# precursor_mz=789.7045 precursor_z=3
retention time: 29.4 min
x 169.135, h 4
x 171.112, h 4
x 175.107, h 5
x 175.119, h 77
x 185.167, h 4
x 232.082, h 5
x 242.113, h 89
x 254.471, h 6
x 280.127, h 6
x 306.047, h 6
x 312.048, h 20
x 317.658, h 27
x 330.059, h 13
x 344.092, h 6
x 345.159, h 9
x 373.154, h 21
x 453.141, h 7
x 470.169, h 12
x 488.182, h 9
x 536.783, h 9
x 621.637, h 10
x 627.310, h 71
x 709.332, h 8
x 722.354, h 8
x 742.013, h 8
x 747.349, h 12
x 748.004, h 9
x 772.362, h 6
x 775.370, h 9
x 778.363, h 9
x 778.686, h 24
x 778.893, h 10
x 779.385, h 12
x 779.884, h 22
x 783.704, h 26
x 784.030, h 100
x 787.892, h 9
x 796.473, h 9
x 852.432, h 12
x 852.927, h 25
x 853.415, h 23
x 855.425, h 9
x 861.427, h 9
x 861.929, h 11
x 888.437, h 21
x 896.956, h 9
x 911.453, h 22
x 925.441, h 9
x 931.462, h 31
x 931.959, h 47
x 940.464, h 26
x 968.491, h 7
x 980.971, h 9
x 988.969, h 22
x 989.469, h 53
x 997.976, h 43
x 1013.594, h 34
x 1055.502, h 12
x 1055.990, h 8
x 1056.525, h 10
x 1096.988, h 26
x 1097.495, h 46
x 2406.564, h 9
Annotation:
mz,ion
784.03,precursor-NH3^3+
242.11,b2
175.12,y1
989.47,y17-NH3^2+
931.96,y16-NH3^2+
1097.50,b19^2+ iso1
997.98,y17^2+
931.46,y16-H2O^2+
317.66,y5^2+
1096.99,b19^2+
940.46,y16^2+
783.70,precursor-H2O^3+
852.93,y14-NH3^2+
988.97,y17-H2O^2+
779.88,y13-NH3^2+ iso1
888.44,y15-NH3^2+
373.15,b3
852.43,y14-H2O^2+
779.39,y13-NH3^2+
470.17,b4-H2O
747.35,y19^3+
861.93,y14^2+ iso1
778.89,y13-H2O^2+
536.78,y9^2+
861.43,y14^2+
345.16,a3
787.89,y13^2+
488.18,b4
896.96,y15^2+
709.33,y18^3+
722.35,y12-NH3^2+
Potential peptides:
1. [Formyl]-VNMDSAFNMTRPVIEGMRDR (confidence 35%)
2. none of these (confidence 65%)
Precursor neutral mass: 2366.092 Da

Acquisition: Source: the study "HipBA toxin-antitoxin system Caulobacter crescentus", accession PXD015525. Taxonomy: Caulobacter vibrioides NA1000. The sample: strain: NA1000; material: cells; genotype: wild type; time: exponential phase; medium: PYE; extract: SCX fraction, IMAC phosphopeptide enrichment. Digestion protease: trypsin. Acquisition: HCD on Q Exactive.